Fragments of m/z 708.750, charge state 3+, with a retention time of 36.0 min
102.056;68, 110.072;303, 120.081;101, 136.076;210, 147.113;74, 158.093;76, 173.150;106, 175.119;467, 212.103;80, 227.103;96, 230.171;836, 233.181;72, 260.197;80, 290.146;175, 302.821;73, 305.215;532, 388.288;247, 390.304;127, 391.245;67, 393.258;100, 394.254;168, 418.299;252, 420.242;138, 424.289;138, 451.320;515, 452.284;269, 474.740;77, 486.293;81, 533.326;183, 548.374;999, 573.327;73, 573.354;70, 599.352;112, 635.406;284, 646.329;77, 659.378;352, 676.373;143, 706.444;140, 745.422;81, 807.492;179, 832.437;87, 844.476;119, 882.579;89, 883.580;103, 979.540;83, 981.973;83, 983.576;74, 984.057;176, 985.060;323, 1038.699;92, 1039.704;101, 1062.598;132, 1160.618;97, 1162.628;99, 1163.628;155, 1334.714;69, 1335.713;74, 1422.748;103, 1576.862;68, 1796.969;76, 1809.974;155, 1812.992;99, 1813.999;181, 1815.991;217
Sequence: (tmtpro)-FFK(tmtpro)NGDTASPK(tmtpro) - 99%
Mods: a TMTpro tag on the N-terminus, a TMTpro tag on K3 and a TMTpro tag on K11
Molecular formula: C79[13C]21H157N17[15N]6O26
Monoisotopic mass: 2123.2197 Da
Intensity explained: 35%
Cleavages seen: 8 of 10
Protein: Protein disulfide-isomerase (P4hb, P09103)
Position in protein: 106-116
Taxon: Mus musculus
Observed mass: 2123.228 Da
Order taken from the database: K3-N4, G5-D6
Interpreted peaks: 451.320 is y(1)+ | 548.374 is y(2)+ | 635.406 is y(3)+ | 706.444 is y(4)+ | 807.492 is y(5)+ | 979.540 is y(7)+ | 452.284 is b(1)+ | 599.352 is b(2)+ | 573.354 is b(4)++ | 659.378 is b(6)++ | 745.422 is b(8)++ | 1576.862 is b(9)+ | 424.289 is a(1)+ | 120.081 is immonium F | 305.215 is tag ion

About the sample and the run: organism=Mus musculus. Conditions of this sample: run type: fraction series; material: liver; fraction: 15. Proteins were proteolysed with trypsin. Instrument: Orbitrap Exploris 480; fragmentation: HCD.